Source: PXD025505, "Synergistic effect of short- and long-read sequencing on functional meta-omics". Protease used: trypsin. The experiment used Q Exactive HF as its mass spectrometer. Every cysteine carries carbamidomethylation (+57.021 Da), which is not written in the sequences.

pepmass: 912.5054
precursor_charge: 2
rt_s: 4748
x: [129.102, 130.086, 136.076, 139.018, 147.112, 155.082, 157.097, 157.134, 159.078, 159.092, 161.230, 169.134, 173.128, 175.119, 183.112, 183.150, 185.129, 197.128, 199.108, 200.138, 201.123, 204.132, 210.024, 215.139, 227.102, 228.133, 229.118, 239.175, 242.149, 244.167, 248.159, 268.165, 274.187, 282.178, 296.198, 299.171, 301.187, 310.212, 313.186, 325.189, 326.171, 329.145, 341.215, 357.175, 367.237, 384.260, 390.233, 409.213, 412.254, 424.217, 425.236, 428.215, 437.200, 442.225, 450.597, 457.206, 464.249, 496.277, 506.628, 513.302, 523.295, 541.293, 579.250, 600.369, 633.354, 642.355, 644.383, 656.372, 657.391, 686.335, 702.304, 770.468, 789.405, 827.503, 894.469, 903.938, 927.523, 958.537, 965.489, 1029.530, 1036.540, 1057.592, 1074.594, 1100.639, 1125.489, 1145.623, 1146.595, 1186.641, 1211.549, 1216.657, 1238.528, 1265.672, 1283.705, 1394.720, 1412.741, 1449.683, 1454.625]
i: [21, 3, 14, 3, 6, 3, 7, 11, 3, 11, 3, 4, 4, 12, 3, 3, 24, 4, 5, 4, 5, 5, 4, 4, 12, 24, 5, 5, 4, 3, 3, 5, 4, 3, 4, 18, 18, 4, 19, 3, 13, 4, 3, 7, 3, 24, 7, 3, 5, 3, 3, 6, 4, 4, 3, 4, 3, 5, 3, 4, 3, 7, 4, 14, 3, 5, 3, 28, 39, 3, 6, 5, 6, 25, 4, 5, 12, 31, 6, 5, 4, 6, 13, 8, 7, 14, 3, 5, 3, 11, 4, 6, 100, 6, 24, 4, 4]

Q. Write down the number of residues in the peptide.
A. Its length is 19 residues.

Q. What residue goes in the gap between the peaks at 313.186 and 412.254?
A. gap=99.068; residue=valine (V); residue mass=99.068

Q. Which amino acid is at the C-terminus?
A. Lysine (K).

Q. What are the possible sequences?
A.
1) ALAGVEPEVMGLGPIAATK, 99%

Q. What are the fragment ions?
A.
- 147.11: y1
- 248.16: y2
- 390.23: y4
- 600.37: y6
- 657.39: y7
- 770.47: y8
- 827.50: y9
- 958.54: y10
- 1057.59: y11
- 1186.64: y12
- 1283.71: y13
- 642.36: y13++
- 1412.74: y14
- 185.13: b2
- 313.19: b4
- 412.25: b5
- 541.29: b6
- 129.10: y1-H2O
- 130.09: y1-NH3
- 301.19: y3-H2O
- 633.35: y13-H2O++
- 1394.72: y14-H2O
- 157.13: a2
- 384.26: a5
- 513.30: a6
- 155.08: internal-GP
- 157.10: internal-GV
- 199.11: internal-EP-CO
- 201.12: internal-VE-CO
- 227.10: internal-EP
- 228.13: internal-AGV
- 229.12: internal-VE
- 242.15: internal-LAG
- 268.17: internal-LGP
- 282.18: internal-PIA
- 326.17: internal-VEP
- 341.22: internal-LAGV
- 357.18: internal-AGVE